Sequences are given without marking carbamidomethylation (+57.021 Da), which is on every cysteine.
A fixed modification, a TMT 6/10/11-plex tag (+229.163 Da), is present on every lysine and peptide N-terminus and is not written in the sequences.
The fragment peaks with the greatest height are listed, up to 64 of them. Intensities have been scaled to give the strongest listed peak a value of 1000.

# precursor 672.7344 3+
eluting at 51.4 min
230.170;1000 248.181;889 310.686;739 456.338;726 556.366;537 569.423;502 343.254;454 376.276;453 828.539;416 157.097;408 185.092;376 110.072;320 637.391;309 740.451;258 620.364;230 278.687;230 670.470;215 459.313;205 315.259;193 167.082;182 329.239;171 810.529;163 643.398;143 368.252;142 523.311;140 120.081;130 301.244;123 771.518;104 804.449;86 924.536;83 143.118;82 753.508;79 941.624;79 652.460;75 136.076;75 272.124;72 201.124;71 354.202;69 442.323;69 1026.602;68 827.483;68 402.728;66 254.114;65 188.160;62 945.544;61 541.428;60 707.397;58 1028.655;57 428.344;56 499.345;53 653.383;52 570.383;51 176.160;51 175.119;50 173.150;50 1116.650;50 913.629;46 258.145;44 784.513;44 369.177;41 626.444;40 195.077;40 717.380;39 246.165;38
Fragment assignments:
157.097	internal SP-28
167.082	internal SP-18
185.092	internal SP
201.124	internal IS
230.170	intact tag
254.114	internal SPS-18
258.145	internal GIS
272.124	internal SPS
278.687	y3-64^2
310.686	y3^2
315.259	a1
343.254	b1
354.202	y4^2
369.177	internal SPSP
376.276	y1
402.728	y5^2
428.344	a2
456.338	b2
459.313	y2-64
523.311	y2
541.428	a3
556.366	y3-64
569.423	b3
620.364	y3
643.398	y4-64
652.460	b4-18
670.470	b4
707.397	y4
740.451	y5-64
753.508	b5-18
771.518	b5
804.449	y5
810.529	b6-18
827.483	y6-64
828.539	b6
913.629	a7
924.536	y7-64
941.624	b7
1028.655	b8
Putative peptide: ILITTGISPSPSPM[+15.9949]K
Estimated probability: 0.99
Runners-up: none in contention
Mods: oxidation on M14
Calculated monoisotopic mass: 2015.1742 Da
Intensity explained: 74%
Bonds covered: 13 of 14
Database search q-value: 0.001
Protein match: Apoptosis-inducing factor, putative (PF3D7_0720400, Q8IBP8)
Location: 327-341
Precursor neutral mass: 2015.181 Da
Residues whose order the peaks leave open: P9-S10

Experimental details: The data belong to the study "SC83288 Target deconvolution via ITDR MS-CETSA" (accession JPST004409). The sample was sourced from Plasmodium falciparum. Target deconvolution of the antimalarial compound SC83288 in live Plasmodium falciparum using isothermal dose-response mass spectrometry cellular thermal shift assay (ITDR-MS-CETSA). Cells were treated with a 10-point drug concentration range plus DMSO, heated at one of four temperatures (37, 50, 55, 60 °C), and the dose series was multiplexed by TMT labelling and split into 20 high-pH fractions per temperature. The sample: run type: fraction series; material: live cells; treatment: SC83288 dose series and vehicle (DMSO); thermal challenge temperature: 37 °C; TMT channels: 10-point SC83288 concentration range and DMSO; fraction: 8. The digestion used trypsin. MS/MS on Q Exactive, fragmentation by HCD.